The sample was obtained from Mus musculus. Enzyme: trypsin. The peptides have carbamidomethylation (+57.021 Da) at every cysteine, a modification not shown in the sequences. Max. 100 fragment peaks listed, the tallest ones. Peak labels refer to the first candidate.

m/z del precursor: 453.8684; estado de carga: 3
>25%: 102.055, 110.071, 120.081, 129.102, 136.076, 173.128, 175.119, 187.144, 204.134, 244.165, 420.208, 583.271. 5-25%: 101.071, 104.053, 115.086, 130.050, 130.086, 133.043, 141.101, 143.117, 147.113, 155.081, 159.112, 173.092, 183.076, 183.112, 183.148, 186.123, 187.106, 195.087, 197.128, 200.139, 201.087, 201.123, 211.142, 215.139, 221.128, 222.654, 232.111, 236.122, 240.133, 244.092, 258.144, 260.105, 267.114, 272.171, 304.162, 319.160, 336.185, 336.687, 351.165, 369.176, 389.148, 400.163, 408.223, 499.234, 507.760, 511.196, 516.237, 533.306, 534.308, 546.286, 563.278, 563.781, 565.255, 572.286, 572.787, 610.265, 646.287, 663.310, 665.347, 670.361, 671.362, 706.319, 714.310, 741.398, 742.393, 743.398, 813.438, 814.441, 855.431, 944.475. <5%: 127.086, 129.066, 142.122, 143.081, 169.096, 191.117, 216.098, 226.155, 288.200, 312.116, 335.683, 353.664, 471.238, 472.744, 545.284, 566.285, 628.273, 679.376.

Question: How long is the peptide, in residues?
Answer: Peptide length = 11 residues.

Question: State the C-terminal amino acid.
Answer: Lysine, written K.

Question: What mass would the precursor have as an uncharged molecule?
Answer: (m/z − 1.00728) × 3 = 1358.583 Da.

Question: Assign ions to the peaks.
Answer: 102.06 -> a1, 104.05 -> immonium M, 129.10 -> y1-H2O, 130.09 -> y1-NH3, 133.04 -> immonium C(cam), 136.08 -> immonium Y, 147.11 -> y1, 186.12 -> y2-H2O, 187.11 -> y2-NH3, 204.13 -> y2, 240.13 -> b2-H2O, 258.14 -> b2, 319.16 -> y3, 389.15 -> internal CVE, 400.16 -> b3-H2O, 420.21 -> y4, 499.23 -> b4-H2O, 565.26 -> y5-H2O, 583.27 -> y5, 628.27 -> b5-H2O, 646.29 -> b5, 714.31 -> y6

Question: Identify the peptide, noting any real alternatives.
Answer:
  EKCVEMYTDGK, high, 99%